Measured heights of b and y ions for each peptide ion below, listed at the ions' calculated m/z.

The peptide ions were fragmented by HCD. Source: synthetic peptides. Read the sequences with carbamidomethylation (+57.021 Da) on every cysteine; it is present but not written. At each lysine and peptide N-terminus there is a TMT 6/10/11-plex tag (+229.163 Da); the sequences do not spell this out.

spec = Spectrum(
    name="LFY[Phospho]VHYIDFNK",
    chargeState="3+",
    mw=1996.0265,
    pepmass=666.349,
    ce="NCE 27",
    mzs=np.array([376.276, 485.243, 490.319, 566.775, 583.314, 623.317, 637.387, 680.831, 752.414, 754.363, 811.386, 827.897, 832.421, 865.498, 969.480, 1028.561]),
    intensities=np.array([17, 100, 19, 72, 6, 41, 32, 62, 63, 10, 7, 3, 6, 36, 8, 16]),
    annotation=["y1+", "b5++", "y2+", "b6++", "y7++", "b7++", "y3+", "b8++", "y4+", "y9++", "b10++", "y10++", "b4+", "y5+", "b5+", "y6+"]
)

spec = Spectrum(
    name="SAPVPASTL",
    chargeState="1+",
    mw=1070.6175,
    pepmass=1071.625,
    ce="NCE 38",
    mzs=np.array([233.150, 317.202, 320.182, 388.239, 485.292, 488.271, 584.361, 587.340, 681.413, 684.393, 752.450, 839.482]),
    intensities=np.array([3, 48, 3, 100, 42, 25, 61, 1, 2, 1, 6, 3]),
    annotation=["y2+", "b1+", "y3+", "b2+", "b3+", "y5+", "b4+", "y6+", "b5+", "y7+", "b6+", "b7+"]
)

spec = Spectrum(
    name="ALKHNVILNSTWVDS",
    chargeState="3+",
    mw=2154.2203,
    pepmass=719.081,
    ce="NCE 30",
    mzs=np.array([106.050, 221.077, 301.207, 320.145, 386.278, 414.291, 454.808, 506.225, 511.829, 561.363, 617.905, 674.447, 731.469, 771.549, 774.985, 825.509, 918.548, 968.083]),
    intensities=np.array([4, 33, 3, 13, 1, 1, 7, 6, 18, 63, 81, 64, 57, 3, 34, 100, 19, 6]),
    annotation=["y1+", "y2+", "b1+", "y3+", "b3++", "b2+", "b4++", "y4+", "b5++", "b6++", "b7++", "b8++", "b9++", "b3+", "b10++", "b11++", "b12++", "b13++"]
)

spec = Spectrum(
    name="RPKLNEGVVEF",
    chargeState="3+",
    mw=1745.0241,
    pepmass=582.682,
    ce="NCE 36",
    mzs=np.array([166.086, 193.639, 295.129, 386.271, 477.337, 534.358, 598.879, 627.390, 676.924, 726.459, 790.980, 1253.773, 1352.841]),
    intensities=np.array([26, 2, 2, 4, 1, 4, 16, 100, 89, 28, 14, 4, 2]),
    annotation=["y1+", "b1++", "y2+", "b1+", "b4++", "b5++", "b6++", "b7++", "b8++", "b9++", "b10++", "b7+", "b8+"]
)

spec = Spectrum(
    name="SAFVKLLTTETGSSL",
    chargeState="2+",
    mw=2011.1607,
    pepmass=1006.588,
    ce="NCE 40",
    mzs=np.array([132.102, 219.134, 306.166, 317.202, 388.239, 464.235, 535.308, 609.405, 634.376, 659.929, 710.452, 774.974, 825.498, 854.008, 897.524, 991.634, 1104.718, 1217.802, 1318.850, 1378.799]),
    intensities=np.array([10, 26, 1, 58, 73, 2, 100, 63, 65, 34, 15, 19, 4, 4, 2, 24, 12, 6, 2, 1]),
    annotation=["y1+", "y2+", "y3+", "b1+", "b2+", "y5+", "b3+", "b7++", "b4+", "b8++", "b9++", "b10++", "b11++", "b12++", "b13++", "b5+", "b6+", "b7+", "b8+", "y11+"]
)

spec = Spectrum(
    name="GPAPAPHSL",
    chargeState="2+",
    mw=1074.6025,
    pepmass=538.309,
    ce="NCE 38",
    mzs=np.array([110.071, 219.134, 287.192, 356.193, 384.244, 429.245, 453.246, 455.282, 472.761, 552.334, 621.336, 623.371, 720.424]),
    intensities=np.array([8, 2, 4, 6, 1, 11, 8, 41, 6, 5, 2, 100, 2]),
    annotation=["immonium H", "y2+", "b1+", "y3+", "b2+", "b7++", "y4+", "b3+", "b8++", "b4+", "y6+", "b5+", "b6+"]
)

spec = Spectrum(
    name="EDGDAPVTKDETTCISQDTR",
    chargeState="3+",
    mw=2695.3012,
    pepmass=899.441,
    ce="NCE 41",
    mzs=np.array([175.119, 276.167, 359.213, 474.240, 606.284, 646.288, 686.380, 717.325, 743.893, 808.414, 814.378, 892.438, 913.446, 989.477, 990.499, 1026.017, 1081.494, 1210.537, 1325.564]),
    intensities=np.array([19, 100, 8, 26, 7, 58, 5, 27, 16, 4, 6, 7, 9, 5, 5, 9, 5, 14, 6]),
    annotation=["y1+", "y2+", "b1+", "b2+", "y5+", "b4+", "b9++", "b5+", "b10++", "b11++", "b6+", "y13++", "b7+", "b14++", "y15++", "y16++", "y9+", "y10+", "y11+"]
)